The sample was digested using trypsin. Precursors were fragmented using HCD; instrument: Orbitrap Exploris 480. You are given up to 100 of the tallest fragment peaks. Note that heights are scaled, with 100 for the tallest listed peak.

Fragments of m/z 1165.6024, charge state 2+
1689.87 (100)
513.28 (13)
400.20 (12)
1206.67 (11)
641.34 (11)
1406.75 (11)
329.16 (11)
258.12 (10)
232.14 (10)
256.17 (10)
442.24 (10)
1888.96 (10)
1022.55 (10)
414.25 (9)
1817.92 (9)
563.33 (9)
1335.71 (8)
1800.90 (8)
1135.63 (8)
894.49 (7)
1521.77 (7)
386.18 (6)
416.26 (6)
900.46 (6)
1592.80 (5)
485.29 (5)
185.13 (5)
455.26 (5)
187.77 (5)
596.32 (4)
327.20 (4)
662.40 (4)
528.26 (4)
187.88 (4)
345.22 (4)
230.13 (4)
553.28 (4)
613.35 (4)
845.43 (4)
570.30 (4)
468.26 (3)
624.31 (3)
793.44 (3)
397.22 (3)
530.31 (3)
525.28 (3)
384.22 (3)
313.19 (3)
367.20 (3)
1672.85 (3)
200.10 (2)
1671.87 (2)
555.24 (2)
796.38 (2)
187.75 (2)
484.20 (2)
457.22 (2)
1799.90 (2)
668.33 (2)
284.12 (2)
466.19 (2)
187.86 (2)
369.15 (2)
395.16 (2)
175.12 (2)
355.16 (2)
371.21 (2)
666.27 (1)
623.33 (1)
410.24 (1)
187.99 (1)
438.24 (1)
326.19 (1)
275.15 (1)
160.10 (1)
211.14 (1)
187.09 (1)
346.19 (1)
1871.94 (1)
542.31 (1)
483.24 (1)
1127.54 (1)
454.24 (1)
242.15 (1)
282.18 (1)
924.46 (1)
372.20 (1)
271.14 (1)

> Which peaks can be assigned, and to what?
{"175.12": "y1", "185.13": "b2", "200.10": "internal AQ", "230.13": "internal AW-28", "232.14": "y2", "242.15": "internal LQ", "256.17": "b3", "258.12": "internal AW", "284.12": "internal PAD", "313.19": "internal ALQ", "329.16": "internal AAW", "345.22": "y3", "355.16": "internal PADA", "386.18": "internal WAQ", "400.20": "internal AAWA", "414.25": "a4", "416.26": "y4", "442.24": "b4", "457.22": "internal AWAQ", "483.24": "internal WAQP", "484.20": "internal PADAE", "485.29": "a5", "513.28": "b5", "555.24": "internal PADAEA", "563.33": "y5", "613.35": "a6", "623.33": "b6-18", "624.31": "b6-17", "641.34": "b6", "662.40": "y6", "793.44": "y7", "845.43": "y16(2+)", "894.49": "y8", "900.46": "y17-18(2+)", "924.46": "b9", "1022.55": "y9", "1135.63": "y10", "1206.67": "y11", "1335.71": "y12", "1406.75": "y13", "1521.77": "y14", "1592.80": "y15", "1689.87": "y16", "1799.90": "y17-18", "1800.90": "y17-17", "1817.92": "y17", "1871.94": "y18-17", "1888.96": "y18"}

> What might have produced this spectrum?
LAAWAQPADAEALQTMVFAIGR
Assignment confidence: 99%